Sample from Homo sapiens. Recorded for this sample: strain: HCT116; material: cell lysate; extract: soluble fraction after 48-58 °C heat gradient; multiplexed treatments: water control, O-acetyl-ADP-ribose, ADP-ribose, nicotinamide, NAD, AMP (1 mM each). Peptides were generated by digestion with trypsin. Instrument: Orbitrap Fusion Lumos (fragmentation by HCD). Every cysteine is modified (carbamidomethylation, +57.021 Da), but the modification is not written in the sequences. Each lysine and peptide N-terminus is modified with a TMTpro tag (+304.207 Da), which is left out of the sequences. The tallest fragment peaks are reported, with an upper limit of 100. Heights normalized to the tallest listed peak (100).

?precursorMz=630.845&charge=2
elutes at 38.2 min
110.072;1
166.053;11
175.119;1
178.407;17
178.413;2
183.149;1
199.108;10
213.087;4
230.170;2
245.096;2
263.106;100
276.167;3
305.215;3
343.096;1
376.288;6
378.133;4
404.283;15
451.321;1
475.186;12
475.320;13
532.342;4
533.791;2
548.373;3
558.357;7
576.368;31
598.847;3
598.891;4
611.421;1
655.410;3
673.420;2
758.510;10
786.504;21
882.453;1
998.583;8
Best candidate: VATPLPDPM[Oxidation] (confident, 99%)
Chemical formula: C50[13C]7H94N10[15N]2O17S
Calculated mass: 1259.6756 Da
Bond coverage: 8 of 8
Protein match: Desmoglein-2 (DSG2, Q14126)
Observed mass: 1259.675 Da
Order not shown by the fragments: none
Fragment assignments: {"y1": 166.053, "y2-CH4SO": 199.108, "internal-PD": 213.087, "y2-H2O": 245.096, "y2": 263.106, "tag ion": 305.215, "a1": 376.288, "y3": 378.133, "b1": 404.283, "y4": 475.186, "b2": 475.320, "a3": 548.373, "b3-H2O": 558.357, "b3": 576.368, "precursor-CH4SO++": 598.847, "b4-H2O": 655.410, "b4": 673.420, "a5": 758.510, "b5": 786.504, "b7": 998.583}